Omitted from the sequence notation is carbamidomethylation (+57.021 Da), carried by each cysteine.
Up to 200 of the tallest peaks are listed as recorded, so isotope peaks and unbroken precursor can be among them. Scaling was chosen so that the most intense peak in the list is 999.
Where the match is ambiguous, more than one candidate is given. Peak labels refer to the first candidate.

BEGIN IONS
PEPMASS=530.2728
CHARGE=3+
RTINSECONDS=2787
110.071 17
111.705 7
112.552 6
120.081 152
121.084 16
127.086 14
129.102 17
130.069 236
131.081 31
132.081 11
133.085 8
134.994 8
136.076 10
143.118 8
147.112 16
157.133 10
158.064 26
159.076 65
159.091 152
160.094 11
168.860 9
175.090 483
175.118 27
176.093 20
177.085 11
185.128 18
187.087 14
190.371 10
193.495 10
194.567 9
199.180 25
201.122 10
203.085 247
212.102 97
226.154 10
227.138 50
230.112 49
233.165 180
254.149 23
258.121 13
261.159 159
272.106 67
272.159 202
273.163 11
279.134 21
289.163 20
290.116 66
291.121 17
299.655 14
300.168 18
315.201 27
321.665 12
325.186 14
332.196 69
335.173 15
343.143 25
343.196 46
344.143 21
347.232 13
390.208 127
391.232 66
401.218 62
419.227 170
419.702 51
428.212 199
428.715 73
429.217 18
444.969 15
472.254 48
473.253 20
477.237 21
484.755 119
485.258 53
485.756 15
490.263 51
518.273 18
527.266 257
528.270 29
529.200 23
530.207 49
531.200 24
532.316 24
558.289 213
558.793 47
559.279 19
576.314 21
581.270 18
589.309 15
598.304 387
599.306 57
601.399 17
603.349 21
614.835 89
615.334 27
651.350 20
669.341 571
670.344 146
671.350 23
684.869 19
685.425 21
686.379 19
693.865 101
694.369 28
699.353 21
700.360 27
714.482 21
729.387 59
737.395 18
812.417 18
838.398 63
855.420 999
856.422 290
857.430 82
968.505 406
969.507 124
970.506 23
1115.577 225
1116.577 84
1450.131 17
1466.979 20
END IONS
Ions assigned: 110.07: immonium H; 120.08: immonium F; 121.08: immonium F isotope; 131.08: AS-CO internal; 157.13: AL-CO internal; 159.08: AS internal; 159.09: immonium W; 160.09: immonium W isotope; 175.09: a2; 175.12: y1; 176.09: a2 isotope; 185.13: AL internal; 203.09: b2; 212.10: ASA-H2O internal; 230.11: ASA internal; 233.17: LF-CO internal; 254.15: SAL-H2O internal; 258.12: WA internal; 261.16: LF internal; 272.11: b3-H2O; 272.16: SAL internal; 273.16: SAL internal isotope; 289.16: y2; 290.12: b3; 291.12: b3 isotope; 299.66: y5 2+; 300.17: IW internal; 332.20: ALF internal; 335.17: y6 2+; 343.14: b4-H2O; 343.20: ASAL internal; 390.21: y3; 419.23: SALF internal; 419.70: y7-NH3 2+; 428.21: y7 2+; 428.72: y7 2+ isotope; 429.22: y7 2+ 2nd isotope; 484.76: y8 2+; 485.26: y8 2+ isotope; 485.76: y8 2+ 2nd isotope; 518.27: FIWA internal; 527.27: y4; 528.27: y4 isotope; 558.29: y9 2+; 558.79: y9 2+ isotope; 598.30: y5; 599.31: y5 isotope; 614.84: y10 2+; 615.33: y10 2+ isotope; 669.34: y6; 670.34: y6 isotope; 671.35: y6 2nd isotope; 693.87: y12 2+; 694.37: y12 2+ isotope; 729.39: y13 2+; 838.40: y7-NH3; 855.42: y7; 856.42: y7 isotope; 857.43: y7 2nd isotope; 968.51: y8; 969.51: y8 isotope; 970.51: y8 2nd isotope; 1115.58: y9; 1116.58: y9 isotope
Sequence: MASALFIWAAHTNR
Confidence: 99%
Mods: none | Chemical formula: C72H109N21O18S | Monoisotopic mass: 1587.7980 Da | Error: -0.9 ppm | Intensity explained: 85% | Organism: Homo sapiens | Residues the ladder does not order: none

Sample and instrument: The material is from Homo sapiens. Fragmentation technique: HCD.